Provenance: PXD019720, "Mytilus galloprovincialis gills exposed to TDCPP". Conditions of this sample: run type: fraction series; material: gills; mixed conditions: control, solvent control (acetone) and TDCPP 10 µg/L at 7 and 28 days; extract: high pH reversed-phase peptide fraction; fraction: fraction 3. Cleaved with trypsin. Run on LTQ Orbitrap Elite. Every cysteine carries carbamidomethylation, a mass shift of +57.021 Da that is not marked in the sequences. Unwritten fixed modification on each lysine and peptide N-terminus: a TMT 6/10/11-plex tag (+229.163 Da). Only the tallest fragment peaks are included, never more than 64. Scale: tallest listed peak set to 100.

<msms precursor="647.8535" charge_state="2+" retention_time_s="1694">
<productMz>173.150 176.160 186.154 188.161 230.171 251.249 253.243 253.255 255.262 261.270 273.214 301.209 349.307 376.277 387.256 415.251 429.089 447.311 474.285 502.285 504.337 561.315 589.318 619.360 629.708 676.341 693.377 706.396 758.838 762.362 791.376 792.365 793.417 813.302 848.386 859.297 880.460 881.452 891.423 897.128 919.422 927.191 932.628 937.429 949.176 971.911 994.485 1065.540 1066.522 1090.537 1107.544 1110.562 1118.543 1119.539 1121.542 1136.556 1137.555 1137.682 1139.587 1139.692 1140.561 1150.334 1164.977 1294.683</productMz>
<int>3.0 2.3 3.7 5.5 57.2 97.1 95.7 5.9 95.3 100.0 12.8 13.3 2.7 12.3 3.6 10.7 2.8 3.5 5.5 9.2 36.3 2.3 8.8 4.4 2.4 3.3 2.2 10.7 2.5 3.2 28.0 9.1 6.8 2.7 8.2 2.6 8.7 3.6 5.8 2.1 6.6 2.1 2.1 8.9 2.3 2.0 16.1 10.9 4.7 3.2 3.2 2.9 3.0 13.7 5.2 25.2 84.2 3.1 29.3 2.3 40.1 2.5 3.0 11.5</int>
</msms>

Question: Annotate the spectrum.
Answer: 376.277 (y1); 447.311 (y2); 504.337 (y3); 619.360 (y4); 706.396 (y5); 793.417 (y6); 880.460 (y7); 994.485 (y8); 301.209 (b1); 415.251 (b2); 502.285 (b3); 589.318 (b4); 676.341 (b5); 791.376 (b6); 848.386 (b7); 919.422 (b8); 273.214 (a1); 387.256 (a2); 474.285 (a3); 230.171 (whole tag)

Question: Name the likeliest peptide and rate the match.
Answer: ANSSSDGAK
How sure: secure, 99%

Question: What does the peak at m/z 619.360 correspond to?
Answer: The signal at m/z 619.360 is annotated y4: the last 4 residues (DGAK), charge 1+.

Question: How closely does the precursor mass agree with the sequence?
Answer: Taking 647.8538 as the calculated m/z, the error equals -0.5 ppm.

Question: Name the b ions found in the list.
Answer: b1, b2, b3, b4, b5, b6, b7 and b8.

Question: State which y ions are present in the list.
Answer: y1, y2, y3, y4, y5, y6, y7 and y8.